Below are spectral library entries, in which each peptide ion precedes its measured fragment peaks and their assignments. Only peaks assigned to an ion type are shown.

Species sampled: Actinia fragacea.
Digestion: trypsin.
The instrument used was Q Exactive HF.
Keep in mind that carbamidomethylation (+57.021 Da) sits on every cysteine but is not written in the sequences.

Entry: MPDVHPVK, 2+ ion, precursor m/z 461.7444
104.053,"1.000" "M immonium"|110.071,"0.739" "H immonium"|129.102,"0.674" "y(1)-H2O"|130.086,"0.337" "y(1)-NH3"|147.113,"0.452" "y(1)"|312.155,"0.088" "int(PDV)"|343.233,"0.450" "y(3)"|352.161,"0.125" "int(DVH)"|
396.223,"0.730" "y(7)(2+)"|449.212,"0.405" "int(PDVH)"|579.358,"0.206" "y(5)"|645.333,"0.132" "int(PDVHPV)"|694.387,"0.291" "y(6)"|791.438,"0.589" "y(7)"
Match probability: 99%

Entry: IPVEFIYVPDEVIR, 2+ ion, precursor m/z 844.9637
120.080,"0.344" "F immonium"|136.075,"0.077" "Y immonium"|169.132,"0.170" "int(PV-CO)"|175.118,"0.104" "y(1)"|183.148,"0.177" "a(2)"|197.127,"0.337" "int(PV)"|211.143,"0.365" "b(2)"|229.117,"0.124" "int(VE)"|
277.116,"0.126" "int(EF)"|288.201,"0.130" "y(2)"|310.211,"0.137" "b(3)"|326.169,"0.542" "int(PVE)"|439.252,"0.221" "b(4)"|473.237,"0.407" "int(PVEF)"|516.311,"0.273" "y(4)"|558.323,"0.239" "a(5)"|
586.319,"0.315" "b(5)"|728.389,"0.581" "y(6)"|827.455,"0.524" "y(7)"|990.521,"1.000" "y(8)"|1103.602,"0.667" "y(9)"|1250.676,"0.464" "y(10)"|1379.711,"0.340" "y(11)"|1380.719,"0.404" "y(11) M+1"|
1478.774,"0.257" "y(12)"
Match probability: 99%